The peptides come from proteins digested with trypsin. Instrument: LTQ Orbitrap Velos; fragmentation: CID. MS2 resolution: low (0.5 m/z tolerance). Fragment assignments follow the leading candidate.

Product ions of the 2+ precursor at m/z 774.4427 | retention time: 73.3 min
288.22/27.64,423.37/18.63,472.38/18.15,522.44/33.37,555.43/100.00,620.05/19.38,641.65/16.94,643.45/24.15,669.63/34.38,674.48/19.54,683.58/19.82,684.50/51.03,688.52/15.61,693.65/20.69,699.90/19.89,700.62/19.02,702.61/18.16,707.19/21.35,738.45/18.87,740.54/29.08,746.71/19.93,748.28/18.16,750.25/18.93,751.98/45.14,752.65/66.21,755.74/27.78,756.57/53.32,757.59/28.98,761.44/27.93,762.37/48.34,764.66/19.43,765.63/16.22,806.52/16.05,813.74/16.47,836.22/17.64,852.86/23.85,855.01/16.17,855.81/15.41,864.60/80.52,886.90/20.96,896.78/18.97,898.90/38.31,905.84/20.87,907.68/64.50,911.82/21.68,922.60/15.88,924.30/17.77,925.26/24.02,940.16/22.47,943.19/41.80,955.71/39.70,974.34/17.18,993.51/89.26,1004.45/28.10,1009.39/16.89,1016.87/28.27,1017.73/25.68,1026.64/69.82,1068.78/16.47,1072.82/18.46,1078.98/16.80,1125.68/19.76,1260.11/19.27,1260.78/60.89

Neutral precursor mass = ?
1546.871 Da = 2 × (m/z − 1.00728).

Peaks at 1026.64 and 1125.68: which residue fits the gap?
Measured gap 99.04 versus residue mass 99.07: a match to valine (V).

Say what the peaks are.
288.22 → y2
423.37 → b4
522.44 → b5
555.43 → y5
620.05 → y11++
669.63 → y12++
684.50 → y6
864.60 → b8
993.51 → b9
1026.64 → y9
1125.68 → y10
1260.78 → b12

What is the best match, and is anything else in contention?
(-17.03)-QVVLVDNLEPAVIR
Certainty: secure

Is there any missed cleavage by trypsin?
No, none.